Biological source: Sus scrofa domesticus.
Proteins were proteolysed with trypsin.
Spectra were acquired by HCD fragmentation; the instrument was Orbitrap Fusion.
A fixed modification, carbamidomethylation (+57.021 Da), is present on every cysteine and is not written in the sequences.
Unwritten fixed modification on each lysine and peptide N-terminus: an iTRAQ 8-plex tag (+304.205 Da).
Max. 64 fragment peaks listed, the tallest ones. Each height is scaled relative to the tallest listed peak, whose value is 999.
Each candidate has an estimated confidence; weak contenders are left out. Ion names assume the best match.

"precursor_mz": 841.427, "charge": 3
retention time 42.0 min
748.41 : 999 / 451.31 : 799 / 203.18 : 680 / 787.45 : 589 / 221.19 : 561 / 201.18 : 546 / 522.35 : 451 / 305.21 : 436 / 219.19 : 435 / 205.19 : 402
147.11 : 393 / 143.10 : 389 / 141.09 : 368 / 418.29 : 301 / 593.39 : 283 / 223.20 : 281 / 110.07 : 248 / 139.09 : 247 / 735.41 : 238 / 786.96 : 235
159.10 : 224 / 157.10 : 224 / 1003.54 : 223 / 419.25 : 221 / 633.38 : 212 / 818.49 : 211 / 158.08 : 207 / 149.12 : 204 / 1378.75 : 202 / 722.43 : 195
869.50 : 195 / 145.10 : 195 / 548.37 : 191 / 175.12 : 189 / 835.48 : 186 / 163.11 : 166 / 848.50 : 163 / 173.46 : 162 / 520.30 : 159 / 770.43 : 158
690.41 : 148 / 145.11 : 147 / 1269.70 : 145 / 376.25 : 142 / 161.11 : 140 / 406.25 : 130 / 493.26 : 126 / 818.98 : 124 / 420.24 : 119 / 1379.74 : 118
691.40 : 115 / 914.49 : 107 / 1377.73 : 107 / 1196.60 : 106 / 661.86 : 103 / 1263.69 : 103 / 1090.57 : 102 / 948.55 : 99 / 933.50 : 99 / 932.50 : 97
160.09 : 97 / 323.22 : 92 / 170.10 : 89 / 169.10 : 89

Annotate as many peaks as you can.
451.31 is y1, 522.35 is y2, 593.39 is y3, 722.43 is y4, 869.50 is y5, 419.25 is b1, 520.30 is b2, 633.38 is b3, 748.41 is b4, 932.50 is b6, 1003.54 is b7, 1090.57 is b8, 914.49 is b6-H2O, 933.50 is b6 M+1

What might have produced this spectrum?
NTLDPSASSSGSSSAFEAAK
Certainty: 99%

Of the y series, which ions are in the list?
y1, y2, y3, y4 and y5.

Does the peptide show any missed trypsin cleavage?
Count: 0.

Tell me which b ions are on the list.
b1, b2, b3, b4, b6, b7 and b8.

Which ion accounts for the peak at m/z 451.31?
m/z 451.31 is labelled y1, which refers to the last residue (K), charge 1+.